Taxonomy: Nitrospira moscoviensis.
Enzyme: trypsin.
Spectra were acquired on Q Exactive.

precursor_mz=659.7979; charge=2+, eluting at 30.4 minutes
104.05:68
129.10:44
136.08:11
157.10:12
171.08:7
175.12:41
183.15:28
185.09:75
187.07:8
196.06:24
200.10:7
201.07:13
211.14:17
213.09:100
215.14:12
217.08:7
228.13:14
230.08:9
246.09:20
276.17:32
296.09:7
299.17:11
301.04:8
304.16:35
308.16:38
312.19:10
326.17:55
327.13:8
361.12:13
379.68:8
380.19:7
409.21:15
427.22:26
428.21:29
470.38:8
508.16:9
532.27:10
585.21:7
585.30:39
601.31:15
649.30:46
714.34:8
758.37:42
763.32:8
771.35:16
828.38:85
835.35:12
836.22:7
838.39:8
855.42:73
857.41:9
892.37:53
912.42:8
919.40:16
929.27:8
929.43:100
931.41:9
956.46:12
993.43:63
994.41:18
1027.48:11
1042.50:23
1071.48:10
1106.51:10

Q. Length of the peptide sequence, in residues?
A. The peptide is 12 residues long.

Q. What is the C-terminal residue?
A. That is arginine (R).

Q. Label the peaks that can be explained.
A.
y1	175.12
y2	276.17
y5	649.30
y7	835.35
y8	892.37
y9	993.43
y10	1106.51
b2	213.09
b3	326.17
b4	427.22
y5-CH4SO	585.30
y6-CH4SO	714.34
y8-CH4SO	828.38
y9-CH4SO	929.43
b3-H2O	308.16
b4-H2O	409.21
a2	185.09
internal PL-CO	183.15
internal GE	187.07
internal PL	211.14
internal LT	215.14
internal PLT	312.19
M immonium	104.05

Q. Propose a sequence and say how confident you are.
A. DPLTGGEPM(ox)ETR (prob. 0.99)